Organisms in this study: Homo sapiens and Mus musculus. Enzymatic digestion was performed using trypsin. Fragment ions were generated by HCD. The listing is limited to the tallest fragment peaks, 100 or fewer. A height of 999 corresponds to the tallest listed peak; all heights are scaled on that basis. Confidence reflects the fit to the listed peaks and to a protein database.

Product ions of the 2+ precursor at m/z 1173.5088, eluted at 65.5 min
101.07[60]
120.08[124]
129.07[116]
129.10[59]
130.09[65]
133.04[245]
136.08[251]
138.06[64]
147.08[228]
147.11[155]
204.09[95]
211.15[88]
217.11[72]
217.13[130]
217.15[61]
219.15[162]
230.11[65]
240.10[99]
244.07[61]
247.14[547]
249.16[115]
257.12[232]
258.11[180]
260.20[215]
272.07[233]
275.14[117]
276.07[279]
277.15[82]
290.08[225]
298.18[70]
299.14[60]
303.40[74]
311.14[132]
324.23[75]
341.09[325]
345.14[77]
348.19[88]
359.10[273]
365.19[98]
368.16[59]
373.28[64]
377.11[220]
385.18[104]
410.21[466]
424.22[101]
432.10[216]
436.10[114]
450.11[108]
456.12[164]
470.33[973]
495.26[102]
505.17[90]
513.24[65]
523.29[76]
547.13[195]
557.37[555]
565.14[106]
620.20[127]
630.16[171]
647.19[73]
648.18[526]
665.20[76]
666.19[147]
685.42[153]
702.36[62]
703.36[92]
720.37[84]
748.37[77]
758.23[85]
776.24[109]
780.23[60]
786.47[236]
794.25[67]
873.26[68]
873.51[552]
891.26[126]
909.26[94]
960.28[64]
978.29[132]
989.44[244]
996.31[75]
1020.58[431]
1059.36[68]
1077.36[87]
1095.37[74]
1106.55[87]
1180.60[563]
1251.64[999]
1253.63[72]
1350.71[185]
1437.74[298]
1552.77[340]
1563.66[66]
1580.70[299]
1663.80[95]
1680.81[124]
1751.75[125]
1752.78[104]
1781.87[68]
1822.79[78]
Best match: EC(cam)C(cam)DTQDSVAC(cam)FSTQSPLLK
Confidence in the match: confident, 99%
Mods: carbamidomethylation on C2, carbamidomethylation on C3 and carbamidomethylation on C11
Formula: C95H152N26O37S3
Calculated mass: 2344.9974 Da
Precursor error: +2.4 ppm
Explained intensity: 61%
Bonds covered: 18 of 19
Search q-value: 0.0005
Source protein: Vitamin D-binding protein (Gc, P21614)
Protein positions: 374-393
Neutral mass: 2345.003 Da
Residues the ladder does not order: E1-C2
Labelled peaks: 101.07 imm. Q; 120.08 imm. F; 129.10 y1-18; 130.09 y1-17; 133.04 imm. C(cam); 147.11 y1; 211.15 int PL; 230.11 int TQ; 260.20 y2; 272.07 b2-18; 276.07 int C(cam)D; 290.08 b2; 298.18 int SPL; 324.23 int PLL; 345.14 int DTQ; 359.10 int C(cam)DT-18; 373.28 y3; 377.11 int C(cam)DT; 432.10 b3-18; 436.10 int C(cam)C(cam)D; 450.11 b3; 470.33 y4; 505.17 int C(cam)DTQ; 547.13 b4-18; 557.37 y5; 565.14 b4; 648.18 b5-18; 666.19 b5; 685.42 y6; 776.24 b6-18; 786.47 y7; 794.25 b6; 873.51 y8; 891.26 b7-18; 909.26 b7; 978.29 b8-18; 996.31 b8; 1020.58 y9; 1077.36 b9-18; 1095.37 b9; 1180.60 y10; 1251.64 y11; 1350.71 y12; 1437.74 y13; 1552.77 y14; 1663.80 y15-17; 1680.81 y15; 1781.87 y16